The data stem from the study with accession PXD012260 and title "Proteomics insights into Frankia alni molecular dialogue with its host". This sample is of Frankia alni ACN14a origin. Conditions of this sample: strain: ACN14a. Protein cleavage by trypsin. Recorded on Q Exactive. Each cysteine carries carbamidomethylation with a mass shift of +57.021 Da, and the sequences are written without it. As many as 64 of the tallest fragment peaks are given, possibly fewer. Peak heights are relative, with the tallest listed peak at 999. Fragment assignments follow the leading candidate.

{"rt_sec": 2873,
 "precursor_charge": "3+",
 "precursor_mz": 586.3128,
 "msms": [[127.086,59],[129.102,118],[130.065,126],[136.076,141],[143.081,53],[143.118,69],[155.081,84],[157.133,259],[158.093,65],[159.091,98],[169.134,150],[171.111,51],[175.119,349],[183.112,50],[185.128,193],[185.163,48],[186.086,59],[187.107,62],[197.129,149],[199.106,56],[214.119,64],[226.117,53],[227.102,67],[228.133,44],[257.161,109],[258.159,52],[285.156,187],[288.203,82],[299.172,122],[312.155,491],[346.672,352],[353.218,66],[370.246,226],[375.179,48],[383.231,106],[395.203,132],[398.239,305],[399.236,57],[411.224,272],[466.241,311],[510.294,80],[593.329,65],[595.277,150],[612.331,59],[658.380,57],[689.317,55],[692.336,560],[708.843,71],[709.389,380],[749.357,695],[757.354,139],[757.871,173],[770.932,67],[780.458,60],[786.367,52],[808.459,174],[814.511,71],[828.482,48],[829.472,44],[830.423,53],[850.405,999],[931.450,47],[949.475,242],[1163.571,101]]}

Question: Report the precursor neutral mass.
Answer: 1755.917 Da, found by subtracting 1.00728 from the m/z and multiplying the difference by 3.

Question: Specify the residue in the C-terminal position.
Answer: Arginine (R).

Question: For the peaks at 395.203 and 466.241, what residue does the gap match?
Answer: That is a gap of 71.038, so it matches alanine (A) (residue mass 71.037).

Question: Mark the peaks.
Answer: 175.119 = y1 +R; 395.203 = y3 +GY; 466.241 = y4 +A; 692.336 = y6 +PE; 346.672 = y6^2; 749.357 = y7 +G; 375.179 = y7^2; 850.405 = y8 +T; 949.475 = y9 +V; 1163.571 = y11 +DV; 185.128 = b2 +LA; 299.172 = b4 +GG; 398.239 = b5 +V; 709.389 = b8 +PVD; 808.459 = b9 +V; 158.093 = y1-NH3; 157.133 = a2; 370.246 = a5; 780.458 = a9; 127.086 = int GP-CO; 155.081 = int GP; 169.134 = int VP-CO; 186.086 = int AGG; 197.129 = int VP; 199.106 = int PE-CO; 214.119 = int GGV; 227.102 = int PE; 285.156 = int AGGV; 312.155 = int PVD; 353.218 = int GVPV; 411.224 = int VPVD; 510.294 = int PVDVV; 136.076 = Y immonium

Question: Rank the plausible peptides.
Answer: LAGGVPVDVVTGPEAGYR - firm

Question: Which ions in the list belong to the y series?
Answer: y1, y3, y4, y6, y7, y8, y9 and y11.